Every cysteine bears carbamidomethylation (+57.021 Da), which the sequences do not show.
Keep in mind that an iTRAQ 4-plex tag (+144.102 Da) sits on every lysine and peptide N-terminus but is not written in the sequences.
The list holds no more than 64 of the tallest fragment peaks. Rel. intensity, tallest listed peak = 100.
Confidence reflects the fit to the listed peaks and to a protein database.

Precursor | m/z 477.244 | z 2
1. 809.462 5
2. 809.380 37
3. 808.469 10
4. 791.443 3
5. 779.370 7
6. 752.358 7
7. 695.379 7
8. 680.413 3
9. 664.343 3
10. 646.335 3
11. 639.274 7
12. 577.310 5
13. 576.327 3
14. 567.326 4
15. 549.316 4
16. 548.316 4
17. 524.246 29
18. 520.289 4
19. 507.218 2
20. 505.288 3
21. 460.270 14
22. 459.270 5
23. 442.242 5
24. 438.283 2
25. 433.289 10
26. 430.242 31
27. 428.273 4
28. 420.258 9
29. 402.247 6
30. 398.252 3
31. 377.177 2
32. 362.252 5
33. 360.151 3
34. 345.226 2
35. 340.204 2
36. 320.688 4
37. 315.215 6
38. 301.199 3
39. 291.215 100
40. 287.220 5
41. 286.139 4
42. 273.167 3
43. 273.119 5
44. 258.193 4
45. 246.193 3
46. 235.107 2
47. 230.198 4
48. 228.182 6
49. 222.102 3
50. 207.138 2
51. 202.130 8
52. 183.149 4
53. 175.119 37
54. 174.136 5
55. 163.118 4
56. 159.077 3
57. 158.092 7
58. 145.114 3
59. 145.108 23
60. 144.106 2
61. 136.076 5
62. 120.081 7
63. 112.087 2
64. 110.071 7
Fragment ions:
m/z 175.119: y1 +R
m/z 377.177: y3 +SD
m/z 524.246: y4 +F
m/z 639.274: y5 +D
m/z 752.358: y6 +L
m/z 202.130: b1 +G
m/z 315.215: b2 +L
m/z 430.242: b3 +D
m/z 577.310: b4 +F
m/z 664.343: b5 +S
m/z 779.370: b6 +D
m/z 158.092: y1-NH3
m/z 273.119: y2-NH3
m/z 360.151: y3-NH3
m/z 507.218: y4-NH3
m/z 646.335: b5-H2O
m/z 174.136: a1
m/z 287.220: a2
m/z 402.247: a3
m/z 549.316: a4
m/z 112.087: imm(R-NH3)
m/z 120.081: imm(F)
m/z 145.108: whole tag
Sequence: GLDFSDR
Posterior probability: 99%
Mods: only the fixed ones
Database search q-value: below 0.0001
Taxon: Mus musculus
Measured neutral mass: 952.473 Da
Order not shown by the fragments: none

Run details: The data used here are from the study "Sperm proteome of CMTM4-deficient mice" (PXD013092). The sample analysed here came from Mus musculus. The sample: material: sperm; itraq mix: Cmtm4 knockout and wild type. Digestion enzyme: trypsin. Mass spectrometer: Q Exactive.